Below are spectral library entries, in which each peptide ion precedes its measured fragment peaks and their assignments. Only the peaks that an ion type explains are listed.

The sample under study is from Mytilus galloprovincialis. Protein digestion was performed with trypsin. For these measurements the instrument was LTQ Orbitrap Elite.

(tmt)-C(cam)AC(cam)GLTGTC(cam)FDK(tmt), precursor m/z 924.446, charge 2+
* 230.170 : 100 (tag ion)
* 362.206 : 13 (a1)
* 376.275 : 46 (y1)
* 390.200 : 19 (b1)
* 461.239 : 14 (b2)
* 678.293 : 20 (b4)
* 763.377 : 40 (a5)
* 791.377 : 30 (b5)
* 892.418 : 18 (b6)
* 956.466 : 31 (y6)
* 1057.511 : 19 (y7)
* 1227.609 : 13 (y9)
* 1387.633 : 14 (y10)
* 1472.603 : 46 (b11)
Assignment confidence: very strong

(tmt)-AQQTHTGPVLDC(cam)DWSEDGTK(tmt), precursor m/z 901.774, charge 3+
* 110.071 : 52 (immonium H)
* 155.082 : 8 (internal-GP)
* 169.134 : 24 (internal-PV-CO)
* 197.129 : 8 (internal-PV)
* 230.171 : 58 (tag ion)
* 239.114 : 9 (internal-TH)
* 376.277 : 27 (y1)
* 425.240 : 9 (internal-PVLD)
* 429.267 : 16 (b2)
* 477.322 : 15 (y2)
* 534.345 : 76 (y3)
* 557.324 : 49 (b3)
* 630.379 : 20 (a4)
* 649.374 : 27 (y4)
* 658.373 : 100 (b4)
* 767.434 : 27 (a5)
* 778.416 : 41 (y5)
* 795.429 : 62 (b5)
* 865.447 : 66 (y6)
* 896.481 : 49 (b6)
* 953.503 : 20 (b7)
* 1051.527 : 39 (y7)
* 1166.551 : 19 (y8)
* 1326.574 : 30 (y9)
* 1441.615 : 27 (y10)
* 1554.689 : 19 (y11)
Assignment confidence: very strong

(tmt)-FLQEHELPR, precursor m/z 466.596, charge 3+
* 101.071 : 10 (immonium Q)
* 102.055 : 13 (immonium E)
* 110.071 : 100 (immonium H)
* 112.087 : 4 (immonium R-NH3)
* 120.081 : 13 (immonium F)
* 158.093 : 4 (y1-NH3)
* 175.119 : 22 (y1)
* 230.170 : 23 (tag ion)
* 239.115 : 5 (internal-EH-CO)
* 249.098 : 3 (internal-EH-H2O)
* 255.145 : 28 (y2-NH3)
* 267.109 : 13 (internal-EH)
* 272.172 : 23 (y2)
* 349.244 : 18 (a1)
* 362.184 : 5 (internal-HEL-H2O)
* 368.231 : 6 (y3-NH3)
* 377.238 : 59 (b1)
* 380.194 : 6 (internal-HEL)
* 385.255 : 29 (y3)
* 462.327 : 10 (a2)
* 490.322 : 56 (b2)
* 496.288 : 9 (y4-H2O)
* 514.298 : 64 (y4)
* 590.386 : 9 (a3)
* 618.381 : 43 (b3)
* 651.358 : 36 (y5)
* 719.430 : 18 (a4)
* 730.396 : 11 (b4-NH3)
* 747.424 : 38 (b4)
* 762.390 : 4 (y6-H2O)
* 780.399 : 12 (y6)
* 891.426 : 3 (y7-NH3)
* 908.460 : 3 (y7)
Assignment confidence: very strong